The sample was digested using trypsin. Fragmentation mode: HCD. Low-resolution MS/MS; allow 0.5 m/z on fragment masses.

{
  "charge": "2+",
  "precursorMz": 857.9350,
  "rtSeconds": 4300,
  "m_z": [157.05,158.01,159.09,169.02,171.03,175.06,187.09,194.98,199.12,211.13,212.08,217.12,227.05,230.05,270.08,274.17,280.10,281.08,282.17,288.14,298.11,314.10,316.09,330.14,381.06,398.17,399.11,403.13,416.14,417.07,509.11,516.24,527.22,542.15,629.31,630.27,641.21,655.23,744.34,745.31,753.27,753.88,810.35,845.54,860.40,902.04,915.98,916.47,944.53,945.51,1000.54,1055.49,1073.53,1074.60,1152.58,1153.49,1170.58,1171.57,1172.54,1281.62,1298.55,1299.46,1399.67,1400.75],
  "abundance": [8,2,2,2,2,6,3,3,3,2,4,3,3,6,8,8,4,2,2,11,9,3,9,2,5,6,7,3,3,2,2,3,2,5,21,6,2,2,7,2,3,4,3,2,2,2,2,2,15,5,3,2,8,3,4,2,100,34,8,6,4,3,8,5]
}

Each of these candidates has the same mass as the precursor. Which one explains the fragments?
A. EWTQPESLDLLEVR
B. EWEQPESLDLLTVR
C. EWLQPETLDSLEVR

A; EWTQPESLDLLEVR. Per candidate, the matched b and y ions number 13 for A, 5 for B and 7 for C.

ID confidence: 99%
Assigned peaks:
157.05,y(1)-H2O
159.09,immonium W
175.06,y(1)
274.17,y(2)
288.14,a(2)
298.11,b(2)-H2O
316.09,b(2)
399.11,b(3)-H2O
403.13,y(3)
516.24,y(4)
527.22,b(4)-H2O
629.31,y(5)
630.27,y(5) iso1
744.34,y(6)
745.31,y(6) iso1
753.27,b(6)-H2O
944.53,y(8)
945.51,y(8) iso1
1055.49,y(9)-H2O
1073.53,y(9)
1074.60,y(9) iso1
1152.58,y(10)-H2O
1170.58,y(10)
1171.57,y(10) iso1
1281.62,y(11)-NH3
1298.55,y(11)
1299.46,y(11) iso1
1399.67,y(12)
1400.75,y(12) iso1